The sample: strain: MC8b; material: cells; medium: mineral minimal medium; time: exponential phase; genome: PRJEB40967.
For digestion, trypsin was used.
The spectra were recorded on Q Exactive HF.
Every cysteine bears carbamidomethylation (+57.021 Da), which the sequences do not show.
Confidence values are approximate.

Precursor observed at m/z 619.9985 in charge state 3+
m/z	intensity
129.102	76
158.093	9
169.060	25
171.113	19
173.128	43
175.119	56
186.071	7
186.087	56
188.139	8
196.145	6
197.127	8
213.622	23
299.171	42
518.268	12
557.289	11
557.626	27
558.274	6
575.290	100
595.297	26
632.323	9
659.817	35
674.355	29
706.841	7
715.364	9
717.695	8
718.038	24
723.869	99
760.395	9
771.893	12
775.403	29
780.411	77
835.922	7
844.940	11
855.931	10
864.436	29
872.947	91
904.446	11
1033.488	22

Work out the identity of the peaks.
m/z 158.093: y1-NH3
m/z 171.113: b2
m/z 175.119: y1
m/z 186.087: int(GQ)
m/z 299.171: b3
m/z 518.268: y4
m/z 575.290: y5
m/z 595.297: y10^2
m/z 659.817: y11^2
m/z 674.355: y6
m/z 723.869: y12^2
m/z 771.893: y13-NH3^2
m/z 775.403: y7
m/z 780.411: y13^2
m/z 835.922: y14-NH3^2
m/z 864.436: y15-NH3^2
m/z 872.947: y15^2
m/z 904.446: y8
m/z 1033.488: y9

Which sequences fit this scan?
IGQIKEREETVGNQTR
Probability correct: 99%

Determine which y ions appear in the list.
y1, y4, y5, y6, y7, y8, y9, y10, y11, y12, y13 and y15.

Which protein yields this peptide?
Protein RecA (recA, A0A1I7N369, Hyphomicrobium facile), residues 238 to 253 (shared; other genes: 1).

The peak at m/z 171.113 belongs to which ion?
The ion observed at m/z 171.113 is b2. It represents the first 2 residues (IG), charge 1+.

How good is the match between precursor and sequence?
Theoretical m/z 619.9974; mass error +1.7 ppm.